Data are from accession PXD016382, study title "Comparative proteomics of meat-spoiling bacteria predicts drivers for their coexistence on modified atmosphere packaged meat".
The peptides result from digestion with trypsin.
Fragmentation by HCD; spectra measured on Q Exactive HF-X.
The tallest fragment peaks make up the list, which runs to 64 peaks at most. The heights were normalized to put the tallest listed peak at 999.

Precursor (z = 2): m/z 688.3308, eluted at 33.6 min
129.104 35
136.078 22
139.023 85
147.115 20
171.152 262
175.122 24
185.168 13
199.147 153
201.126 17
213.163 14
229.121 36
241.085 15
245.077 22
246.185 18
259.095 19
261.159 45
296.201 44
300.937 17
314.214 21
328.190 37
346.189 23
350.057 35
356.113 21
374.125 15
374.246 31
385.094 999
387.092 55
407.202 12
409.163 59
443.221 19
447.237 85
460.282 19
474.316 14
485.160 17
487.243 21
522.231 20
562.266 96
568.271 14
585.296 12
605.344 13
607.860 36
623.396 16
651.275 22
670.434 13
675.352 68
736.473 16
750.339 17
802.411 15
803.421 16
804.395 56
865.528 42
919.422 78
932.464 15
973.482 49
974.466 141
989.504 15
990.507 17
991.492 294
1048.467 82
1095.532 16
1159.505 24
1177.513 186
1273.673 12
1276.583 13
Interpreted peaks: 171.15 is a2 | 175.12 is y1 | 199.15 is b2 | 328.19 is b3 | 346.19 is y3 | 356.11 is internal EED-H2O | 374.13 is internal EED | 447.24 is y4 | 562.27 is y5 | 675.35 is y6 | 804.40 is y7 | 919.42 is y8 | 1048.47 is y9 | 1159.51 is y10-H2O | 1177.51 is y10 | 1276.58 is y11
Peptide: VVEEDELDTGNR
Confidence: firm, 99%
Runners-up: none
Mods: none; Explained intensity: 33%; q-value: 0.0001; Organism: Carnobacterium maltaromaticum; Precursor neutral mass: 1374.647 Da; Residues whose order the peaks leave open: G10-N11